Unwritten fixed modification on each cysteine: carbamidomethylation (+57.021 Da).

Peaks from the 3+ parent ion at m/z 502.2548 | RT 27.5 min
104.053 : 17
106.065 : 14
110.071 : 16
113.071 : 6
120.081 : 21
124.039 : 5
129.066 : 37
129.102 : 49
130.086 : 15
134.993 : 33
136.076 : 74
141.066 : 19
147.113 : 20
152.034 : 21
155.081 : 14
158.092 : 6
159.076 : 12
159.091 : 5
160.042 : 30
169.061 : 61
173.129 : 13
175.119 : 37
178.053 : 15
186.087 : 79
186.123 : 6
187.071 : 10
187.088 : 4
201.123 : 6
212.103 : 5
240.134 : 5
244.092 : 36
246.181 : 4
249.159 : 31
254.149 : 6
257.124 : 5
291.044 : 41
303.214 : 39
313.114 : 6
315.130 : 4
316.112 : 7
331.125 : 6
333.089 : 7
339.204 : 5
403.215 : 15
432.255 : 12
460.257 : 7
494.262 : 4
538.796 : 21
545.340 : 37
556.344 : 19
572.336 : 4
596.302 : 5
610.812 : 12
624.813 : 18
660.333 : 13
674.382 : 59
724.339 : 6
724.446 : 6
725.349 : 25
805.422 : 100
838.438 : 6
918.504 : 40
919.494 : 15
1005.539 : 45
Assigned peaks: 175.119 (y1), 303.214 (y2), 432.255 (y3), 545.340 (y4), 674.382 (y5), 805.422 (y6), 403.215 (y6²⁺), 918.504 (y7), 1005.539 (y8), 538.796 (y9²⁺), 596.302 (y10²⁺), 624.813 (y11²⁺), 660.333 (y12²⁺), 186.087 (b2), 257.124 (b3), 494.262 (y8-H2O²⁺), 169.061 (b2-NH3), 158.092 (a2), 129.066 (internal AG), 141.066 (internal AS-H2O), 159.076 (internal AS), 173.129 (internal SL-CO), 187.071 (internal DA), 201.123 (internal SL), 244.092 (internal AGD), 315.130 (internal AGDA), 331.125 (internal GDAS), 104.053 (imm(M))
Interpretation: GQAGDASLMELEKR [99%]
Elemental formula: C61H105N19O23S
Theoretical neutral mass: 1503.7351 Da
Error: +4.9 ppm
Explained intensity: 57%
Bonds covered: 12 of 13
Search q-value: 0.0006
Source protein: Disintegrin and metalloproteinase domain-containing protein 22 (ADAM22, Q9P0K1)
Protein's organism: Homo sapiens
Cleavage: one end was not made by the enzyme
Stretches of unproven order: G1-Q2

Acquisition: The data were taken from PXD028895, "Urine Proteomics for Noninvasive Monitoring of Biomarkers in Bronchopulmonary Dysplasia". The sample derives from Homo sapiens. Sample conditions: material: urine; time: within 72 hours of birth; extract: MStern Blotting tryptic digest. Protease used: trypsin. Precursors were fragmented using HCD; instrument: Q Exactive.